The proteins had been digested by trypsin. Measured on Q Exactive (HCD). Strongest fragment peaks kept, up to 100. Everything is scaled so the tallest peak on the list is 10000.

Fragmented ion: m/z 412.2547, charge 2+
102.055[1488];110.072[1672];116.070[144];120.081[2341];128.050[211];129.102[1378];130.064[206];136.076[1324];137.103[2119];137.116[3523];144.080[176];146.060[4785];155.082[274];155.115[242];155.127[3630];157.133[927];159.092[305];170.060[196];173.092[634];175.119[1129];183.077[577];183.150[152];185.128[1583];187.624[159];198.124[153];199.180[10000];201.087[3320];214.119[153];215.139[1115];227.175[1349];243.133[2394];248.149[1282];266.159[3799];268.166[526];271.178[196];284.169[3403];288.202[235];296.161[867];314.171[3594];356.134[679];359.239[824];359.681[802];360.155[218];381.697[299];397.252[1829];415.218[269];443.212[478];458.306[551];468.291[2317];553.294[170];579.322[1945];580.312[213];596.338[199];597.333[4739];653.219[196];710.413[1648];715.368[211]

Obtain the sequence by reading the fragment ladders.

Charge 2+ and m/z 412.2547 put the neutral mass of the precursor at 822.495 Da.

The y-ion series, read from the C-terminus, with a start of 19.018 (water plus a proton):
y1 155.127: +136.109 = K(+8.01)
y2 284.169: +129.042 = E
y3 397.252: +113.083 = L/I
y4 468.291: +71.039 = A
y5 597.333: +129.042 = E
y6 710.413: +113.080 = L/I
The whole peptide (MH+) lies 113.09 above the last y ion, matching L/I

Assigned peptide LIEALEK(+8), theoretical mass 822.494 Da. The steps do not tell L from I, so the letters chosen there are not shown by the ladders.

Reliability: confident
Assigned peaks: y1+ = 155.127 | y2+ = 284.169 | y3+ = 397.252 | y4+ = 468.291 | y5+ = 597.333 | y6+ = 710.413 | b2+ = 227.175 | y1-H2O+ = 137.116 | y2-H2O+ = 266.159 | y5-H2O+ = 579.322 | y5-NH3+ = 580.312 | a2+ = 199.180 | internal AL-CO = 157.133 | internal EA-CO = 173.092 | internal EA-H2O = 183.077 | internal AL = 185.128 | internal EA = 201.087 | internal IE-CO = 215.139 | internal IE = 243.133 | internal IEA-H2O = 296.161 | internal IEA = 314.171 | internal EALE = 443.212 | Imm-E = 102.055